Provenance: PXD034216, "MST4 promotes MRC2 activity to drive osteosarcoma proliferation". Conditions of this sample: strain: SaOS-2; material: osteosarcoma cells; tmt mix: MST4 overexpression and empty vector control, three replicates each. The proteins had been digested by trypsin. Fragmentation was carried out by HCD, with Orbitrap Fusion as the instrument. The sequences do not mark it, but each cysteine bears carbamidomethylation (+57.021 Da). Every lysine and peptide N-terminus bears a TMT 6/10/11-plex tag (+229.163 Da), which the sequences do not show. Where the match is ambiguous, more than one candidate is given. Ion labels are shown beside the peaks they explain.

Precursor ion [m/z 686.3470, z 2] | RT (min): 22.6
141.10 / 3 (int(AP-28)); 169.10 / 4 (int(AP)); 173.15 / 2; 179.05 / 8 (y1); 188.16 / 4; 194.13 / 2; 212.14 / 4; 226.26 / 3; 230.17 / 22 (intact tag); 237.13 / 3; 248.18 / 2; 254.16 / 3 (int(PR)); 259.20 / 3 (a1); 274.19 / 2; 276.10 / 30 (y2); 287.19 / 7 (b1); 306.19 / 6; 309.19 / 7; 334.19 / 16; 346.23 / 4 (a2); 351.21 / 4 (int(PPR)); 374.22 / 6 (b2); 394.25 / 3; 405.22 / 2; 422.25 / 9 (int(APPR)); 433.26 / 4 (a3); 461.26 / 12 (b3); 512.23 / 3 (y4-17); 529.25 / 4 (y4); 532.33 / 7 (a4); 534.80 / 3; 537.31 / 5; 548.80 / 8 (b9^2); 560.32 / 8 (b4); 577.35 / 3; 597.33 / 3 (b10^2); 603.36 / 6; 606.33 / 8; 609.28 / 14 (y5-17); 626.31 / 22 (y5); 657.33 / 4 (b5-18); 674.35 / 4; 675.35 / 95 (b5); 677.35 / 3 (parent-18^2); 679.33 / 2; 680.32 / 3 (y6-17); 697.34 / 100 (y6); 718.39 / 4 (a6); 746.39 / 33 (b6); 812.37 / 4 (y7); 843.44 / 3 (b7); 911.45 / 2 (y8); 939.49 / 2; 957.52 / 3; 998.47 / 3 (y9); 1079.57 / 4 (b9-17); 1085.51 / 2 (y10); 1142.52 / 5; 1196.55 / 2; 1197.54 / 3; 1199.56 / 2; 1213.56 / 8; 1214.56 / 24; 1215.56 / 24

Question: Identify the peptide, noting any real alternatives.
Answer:
* GSSVDAPPRPC	very high

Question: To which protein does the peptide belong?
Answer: Extended synaptotagmin-1 (ESYT1, Q9BSJ8), residues 625 to 635.

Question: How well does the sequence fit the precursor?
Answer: Theory gives m/z 686.3480; the error is then -1.5 ppm.